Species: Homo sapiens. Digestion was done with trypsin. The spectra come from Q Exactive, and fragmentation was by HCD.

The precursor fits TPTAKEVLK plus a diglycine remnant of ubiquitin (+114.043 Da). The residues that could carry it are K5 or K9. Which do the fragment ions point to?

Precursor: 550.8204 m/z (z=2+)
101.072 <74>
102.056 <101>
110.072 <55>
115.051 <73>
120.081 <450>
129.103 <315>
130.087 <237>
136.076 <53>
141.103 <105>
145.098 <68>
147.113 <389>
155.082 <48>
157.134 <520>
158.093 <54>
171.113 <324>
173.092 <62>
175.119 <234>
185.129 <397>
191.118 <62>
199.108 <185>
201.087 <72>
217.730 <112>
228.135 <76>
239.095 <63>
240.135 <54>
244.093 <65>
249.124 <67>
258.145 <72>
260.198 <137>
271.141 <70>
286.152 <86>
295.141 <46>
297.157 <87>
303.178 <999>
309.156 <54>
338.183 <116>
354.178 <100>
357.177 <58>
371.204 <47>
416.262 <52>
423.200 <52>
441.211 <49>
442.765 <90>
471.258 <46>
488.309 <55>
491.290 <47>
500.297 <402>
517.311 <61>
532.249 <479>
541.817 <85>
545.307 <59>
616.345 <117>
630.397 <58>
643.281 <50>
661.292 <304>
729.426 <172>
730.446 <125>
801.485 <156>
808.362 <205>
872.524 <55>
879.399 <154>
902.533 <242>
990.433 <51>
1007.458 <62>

K5 fits y1 at 147.113, y2 at 260.198 and y4 at 488.309; the alternative, K9, fails to. The site is K5, and the peptide is written TPTAK(gg)EVLK.

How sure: firm
Explained peaks: {"147.113": "y1", "260.198": "y2", "488.309": "y4", "730.446": "y5", "801.485": "y6", "902.533": "y7", "500.297": "y8++", "199.108": "b2", "129.103": "y1-H2O", "130.087": "y1-NH3", "442.765": "y7-H2O++", "491.290": "y8-H2O++", "171.113": "a2", "541.817": "p-H2O++", "471.258": "int K(gg)EV", "102.056": "Imm-E"}